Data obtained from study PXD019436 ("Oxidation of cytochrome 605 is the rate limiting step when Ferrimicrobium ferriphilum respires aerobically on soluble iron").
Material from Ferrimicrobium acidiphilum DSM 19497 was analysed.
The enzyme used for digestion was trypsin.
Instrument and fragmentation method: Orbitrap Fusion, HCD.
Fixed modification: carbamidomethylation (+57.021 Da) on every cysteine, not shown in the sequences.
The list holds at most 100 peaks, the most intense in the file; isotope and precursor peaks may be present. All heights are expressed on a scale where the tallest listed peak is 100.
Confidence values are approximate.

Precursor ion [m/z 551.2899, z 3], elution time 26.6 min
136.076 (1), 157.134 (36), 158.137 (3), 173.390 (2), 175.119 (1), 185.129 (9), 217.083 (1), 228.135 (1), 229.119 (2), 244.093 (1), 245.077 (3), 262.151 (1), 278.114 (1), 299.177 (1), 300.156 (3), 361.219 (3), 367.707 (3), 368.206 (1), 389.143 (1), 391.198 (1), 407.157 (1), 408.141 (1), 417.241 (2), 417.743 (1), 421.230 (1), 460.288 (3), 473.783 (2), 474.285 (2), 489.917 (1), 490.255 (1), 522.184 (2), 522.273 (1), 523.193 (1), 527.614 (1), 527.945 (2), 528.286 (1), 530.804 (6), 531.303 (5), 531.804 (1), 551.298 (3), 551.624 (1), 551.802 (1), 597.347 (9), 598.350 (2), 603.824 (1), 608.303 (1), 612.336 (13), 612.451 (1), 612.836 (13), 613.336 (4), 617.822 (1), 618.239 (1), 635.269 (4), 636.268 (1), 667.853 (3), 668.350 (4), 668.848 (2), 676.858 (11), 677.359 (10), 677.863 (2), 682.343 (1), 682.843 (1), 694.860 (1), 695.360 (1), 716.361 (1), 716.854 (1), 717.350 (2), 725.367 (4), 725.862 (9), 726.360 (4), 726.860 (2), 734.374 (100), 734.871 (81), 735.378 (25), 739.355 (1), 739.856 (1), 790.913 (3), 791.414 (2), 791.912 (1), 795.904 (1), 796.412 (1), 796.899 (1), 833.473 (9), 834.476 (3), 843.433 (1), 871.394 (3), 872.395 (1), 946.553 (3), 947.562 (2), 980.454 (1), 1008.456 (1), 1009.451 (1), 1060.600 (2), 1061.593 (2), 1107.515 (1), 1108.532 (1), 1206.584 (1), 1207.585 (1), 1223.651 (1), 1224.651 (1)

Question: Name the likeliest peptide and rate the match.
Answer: AIDQ[Deamidated]YNLVHHVVSR
Conf.: very strong, 98%

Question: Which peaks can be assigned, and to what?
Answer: 136.076 [imm Y], 157.134 [a2+], 158.137 [a2+ M+1], 175.119 [y1+], 185.129 [b2+], 217.083 [internal DQ[Deamidated]-CO], 228.135 [internal NL], 229.119 [internal ID], 245.077 [internal DQ[Deamidated]], 262.151 [y2+], 278.114 [internal YN], 299.177 [y5++], 300.156 [b3+], 361.219 [y3+], 367.707 [y6++], 368.206 [y6++ M+1], 391.198 [internal YNL], 407.157 [internal Q[Deamidated]YN], 408.141 [internal DQ[Deamidated]Y], 417.241 [y7++], 417.743 [y7++ M+1], 460.288 [y4+], 473.783 [y8++], 474.285 [y8++ M+1], 489.917 [y12+++], 490.255 [y12+++ M+1], 522.184 [internal DQ[Deamidated]YN], 527.614 [y13+++], 527.945 [y13+++ M+1], 530.804 [y9++], 531.303 [y9++ M+1], 531.804 [y9++ M+2], 597.347 [y5+], 598.350 [y5+ M+1], 603.824 [y10-NH3++], 612.336 [y10++], 612.836 [y10++ M+1], 613.336 [y10++ M+2], 667.853 [y11-H2O++], 668.350 [y11-NH3++], 668.848 [y11-NH3++ M+1], 676.858 [y11++], 677.359 [y11++ M+1], 677.863 [y11++ M+2], 725.367 [y12-H2O++], 725.862 [y12-NH3++], 726.360 [y12-NH3++ M+1], 726.860 [y12-NH3++ M+2], 734.374 [y12++], 734.871 [y12++ M+1], 735.378 [y12++ M+2], 790.913 [y13++], 791.414 [y13++ M+1], 791.912 [y13++ M+2], 833.473 [y7+], 834.476 [y7+ M+1], 946.553 [y8+], 947.562 [y8+ M+1], 1060.600 [y9+]